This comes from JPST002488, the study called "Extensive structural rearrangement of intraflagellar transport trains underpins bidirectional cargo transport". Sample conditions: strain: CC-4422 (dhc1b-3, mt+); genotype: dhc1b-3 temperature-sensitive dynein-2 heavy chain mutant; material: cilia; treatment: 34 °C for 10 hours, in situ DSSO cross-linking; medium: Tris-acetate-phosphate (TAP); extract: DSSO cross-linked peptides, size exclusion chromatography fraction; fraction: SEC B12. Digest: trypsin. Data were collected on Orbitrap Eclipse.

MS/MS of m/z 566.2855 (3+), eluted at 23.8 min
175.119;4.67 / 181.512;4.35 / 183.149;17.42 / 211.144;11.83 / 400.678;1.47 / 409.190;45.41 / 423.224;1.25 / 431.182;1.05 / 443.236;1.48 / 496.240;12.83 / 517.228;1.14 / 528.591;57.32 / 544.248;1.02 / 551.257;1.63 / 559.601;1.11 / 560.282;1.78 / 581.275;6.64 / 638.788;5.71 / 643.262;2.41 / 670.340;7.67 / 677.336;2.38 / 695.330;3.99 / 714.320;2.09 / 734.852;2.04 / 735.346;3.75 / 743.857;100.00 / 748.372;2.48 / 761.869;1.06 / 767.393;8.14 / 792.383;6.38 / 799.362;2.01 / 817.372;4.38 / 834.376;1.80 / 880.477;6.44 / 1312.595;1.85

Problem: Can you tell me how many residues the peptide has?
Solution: Its length is 14 residues.

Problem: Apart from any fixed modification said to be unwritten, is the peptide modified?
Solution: Yes, namely carbamidomethylation on C12.

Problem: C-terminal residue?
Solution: Arginine, written R.

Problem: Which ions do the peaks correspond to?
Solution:
175.119 y1
817.372 y6
409.190 y6^2+
517.228 y8^2+
581.275 y9^2+
638.788 y10^2+
695.330 y11^2+
743.857 y12^2+
496.240 y12^3+
792.383 y13^2+
528.591 y13^3+
211.144 b2
880.477 b8
761.869 b13^2+
799.362 y6-H2O
400.678 y6-NH3^2+
734.852 y12-H2O^2+
735.346 y12-NH3^2+
183.149 a2
560.282 p-H2O^3+
423.224 internal PPID
431.182 internal NRC[Carbamidomethyl]
643.262 internal PNRC[Carbamidomethyl]D
670.340 internal PIDKTD

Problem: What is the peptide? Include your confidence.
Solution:
#1 LPPIDKTDPNRC[Carbamidomethyl]DR (99%)